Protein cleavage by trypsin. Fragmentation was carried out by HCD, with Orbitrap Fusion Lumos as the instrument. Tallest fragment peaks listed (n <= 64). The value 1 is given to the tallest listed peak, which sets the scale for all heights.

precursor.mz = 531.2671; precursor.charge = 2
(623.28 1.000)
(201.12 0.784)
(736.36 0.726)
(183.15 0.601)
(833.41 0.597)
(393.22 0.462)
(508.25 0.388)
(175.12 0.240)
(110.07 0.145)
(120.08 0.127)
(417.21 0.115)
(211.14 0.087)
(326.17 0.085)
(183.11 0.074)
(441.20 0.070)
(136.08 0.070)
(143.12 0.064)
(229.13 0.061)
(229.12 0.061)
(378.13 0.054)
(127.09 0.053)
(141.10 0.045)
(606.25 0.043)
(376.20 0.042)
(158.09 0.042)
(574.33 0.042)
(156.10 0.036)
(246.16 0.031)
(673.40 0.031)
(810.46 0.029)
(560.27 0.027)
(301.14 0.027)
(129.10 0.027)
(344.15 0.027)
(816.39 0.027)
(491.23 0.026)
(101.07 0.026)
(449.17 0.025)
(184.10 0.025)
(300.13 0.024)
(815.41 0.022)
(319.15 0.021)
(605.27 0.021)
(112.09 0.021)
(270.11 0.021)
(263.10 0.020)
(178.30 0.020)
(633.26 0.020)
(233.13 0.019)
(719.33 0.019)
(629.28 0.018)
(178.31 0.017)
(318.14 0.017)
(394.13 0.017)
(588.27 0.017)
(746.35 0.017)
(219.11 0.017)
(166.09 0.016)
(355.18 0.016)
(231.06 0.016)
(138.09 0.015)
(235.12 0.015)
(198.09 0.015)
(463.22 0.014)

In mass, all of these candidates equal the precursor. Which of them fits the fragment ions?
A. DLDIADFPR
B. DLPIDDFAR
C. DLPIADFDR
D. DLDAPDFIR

DLPIDDFAR, option B. Ion types: b and y; matched: 5 for A, 10 for B, 7 for C and 5 for D.

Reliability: very high, 99%
Labelled peaks: Imm-R-17 at 112.09; Imm-F at 120.08; y1-17 at 158.09; y1 at 175.12; int. LP-28 at 183.15; a2 at 201.12; int. LP at 211.14; int. FA at 219.11; b2 at 229.12; y2-17 at 229.13; int. DD at 231.06; y2 at 246.16; int. DF at 263.10; b3 at 326.17; int. IDD at 344.15; y3-17 at 376.20; int. DDF at 378.13; y3 at 393.22; y7^2 at 417.21; int. PIDD at 441.20; int. DDFA at 449.17; y4-17 at 491.23; y4 at 508.25; int. PIDDF at 588.27; y5-18 at 605.27; y5-17 at 606.25; y5 at 623.28; y6-17 at 719.33; y6 at 736.36; y7-18 at 815.41; y7 at 833.41